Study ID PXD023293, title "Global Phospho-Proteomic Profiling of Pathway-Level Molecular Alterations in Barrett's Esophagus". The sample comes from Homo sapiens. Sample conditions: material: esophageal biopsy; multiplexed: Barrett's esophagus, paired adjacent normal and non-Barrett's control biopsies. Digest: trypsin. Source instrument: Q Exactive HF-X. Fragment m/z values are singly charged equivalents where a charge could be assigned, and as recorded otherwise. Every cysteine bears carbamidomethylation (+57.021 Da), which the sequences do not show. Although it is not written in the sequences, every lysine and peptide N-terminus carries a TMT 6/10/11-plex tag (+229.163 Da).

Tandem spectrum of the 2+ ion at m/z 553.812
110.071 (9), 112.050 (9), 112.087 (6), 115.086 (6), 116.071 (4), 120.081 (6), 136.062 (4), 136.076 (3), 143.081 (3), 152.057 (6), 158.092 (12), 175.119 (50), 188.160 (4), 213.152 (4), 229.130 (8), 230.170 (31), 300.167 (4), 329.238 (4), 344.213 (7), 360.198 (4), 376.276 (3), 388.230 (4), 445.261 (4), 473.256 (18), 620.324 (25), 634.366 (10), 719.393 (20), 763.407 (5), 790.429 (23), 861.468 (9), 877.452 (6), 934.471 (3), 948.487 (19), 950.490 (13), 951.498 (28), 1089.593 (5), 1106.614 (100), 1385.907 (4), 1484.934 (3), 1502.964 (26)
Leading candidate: NEFVAAAR (secure, 99%)
Mods: only the fixed ones | Elemental formula: C46[13C]4H80N13[15N]O14 | Theoretical neutral mass: 1105.6083 Da | Share of listed intensity explained: 67% | Bonds covered: 7 of 7 | From protein: Transcription elongation regulator 1 (TCERG1, O14776) | Precursor neutral mass: 1105.609 Da | Specificity: one end was not made by the enzyme | Residues whose order the peaks leave open: none
Assigned peaks:
112.087 imm. R-NH3
120.081 imm. F
158.092 y1-NH3+
175.119 y1+
229.130 y2-NH3+
230.170 cleaved tag
300.167 y3-NH3+
344.213 b1+
388.230 y4+
445.261 a2+
473.256 b2+
620.324 b3+
634.366 y6+
719.393 b4+
763.407 y7+
790.429 b5+
861.468 b6+
1106.614 parent+